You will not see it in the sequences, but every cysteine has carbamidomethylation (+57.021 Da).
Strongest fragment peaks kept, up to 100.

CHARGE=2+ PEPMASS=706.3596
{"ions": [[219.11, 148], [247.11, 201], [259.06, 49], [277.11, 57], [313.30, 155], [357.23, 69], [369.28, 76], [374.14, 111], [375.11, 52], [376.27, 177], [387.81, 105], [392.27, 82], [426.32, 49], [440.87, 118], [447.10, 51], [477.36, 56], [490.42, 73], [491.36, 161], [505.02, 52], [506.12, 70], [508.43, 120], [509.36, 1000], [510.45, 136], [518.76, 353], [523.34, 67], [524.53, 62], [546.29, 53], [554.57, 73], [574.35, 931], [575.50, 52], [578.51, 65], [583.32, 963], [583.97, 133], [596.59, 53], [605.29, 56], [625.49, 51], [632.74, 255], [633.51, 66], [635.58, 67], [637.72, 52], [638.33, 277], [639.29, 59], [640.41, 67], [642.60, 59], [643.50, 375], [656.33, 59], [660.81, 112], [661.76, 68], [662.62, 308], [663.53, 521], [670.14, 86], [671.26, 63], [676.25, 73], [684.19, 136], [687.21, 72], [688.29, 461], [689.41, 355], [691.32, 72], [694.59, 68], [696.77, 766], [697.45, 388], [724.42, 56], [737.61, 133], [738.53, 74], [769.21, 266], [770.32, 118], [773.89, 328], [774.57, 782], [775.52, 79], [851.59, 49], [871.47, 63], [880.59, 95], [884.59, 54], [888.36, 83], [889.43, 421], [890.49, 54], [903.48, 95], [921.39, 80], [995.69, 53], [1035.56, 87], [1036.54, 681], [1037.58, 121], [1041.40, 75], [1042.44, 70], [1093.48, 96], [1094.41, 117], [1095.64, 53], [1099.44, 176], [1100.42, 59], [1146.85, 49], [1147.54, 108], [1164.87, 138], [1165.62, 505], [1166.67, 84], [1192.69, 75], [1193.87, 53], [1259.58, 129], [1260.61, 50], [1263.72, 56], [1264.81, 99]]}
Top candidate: FVEFDMK[Label:13C(6)]PVCK[Label:13C(6)] (prob. 99%)
Formula: C52[13C]12H98N14O17S2
Calculated monoisotopic mass: 1410.7078 Da
Explained intensity: 51%
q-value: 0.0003
Neutral mass: 1410.705 Da
Order not shown by the fragments: P8-V9
Peak annotations: a2 at 219.11; b2 at 247.11; y2 at 313.30; b3 at 376.27; y6++ at 387.81; y4-H2O at 491.36; y4 at 509.36; y4 isotope at 510.45; y8++ at 518.76; b4 at 523.34; y9++ at 583.32; b5 at 638.33; b5 isotope at 639.29; y5 at 643.50; p-H2O++ at 697.45; b6 at 769.21; b6 isotope at 770.32; y6 at 774.57; y6 isotope at 775.52; y7-H2O at 871.47; y7 at 889.43; y7 isotope at 890.49; b7 at 903.48; y8 at 1036.54; y8 isotope at 1037.58; b9 at 1099.44; b9 isotope at 1100.42; y9-H2O at 1147.54; y9 at 1165.62; y9 isotope at 1166.67; b10 at 1259.58; b10 isotope at 1260.61; y10 at 1264.81

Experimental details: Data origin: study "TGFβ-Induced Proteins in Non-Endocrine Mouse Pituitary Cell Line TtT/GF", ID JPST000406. The sample was prepared from Mus musculus. Recorded for this sample: strain: TtT/GF; material: cultured cells; silac mix: vehicle (light) and TGFβ (heavy); fraction: fraction 11. Proteins were digested with trypsin. For these measurements the instrument was LTQ Orbitrap. Low-resolution MS/MS; allow 0.5 m/z on fragment masses.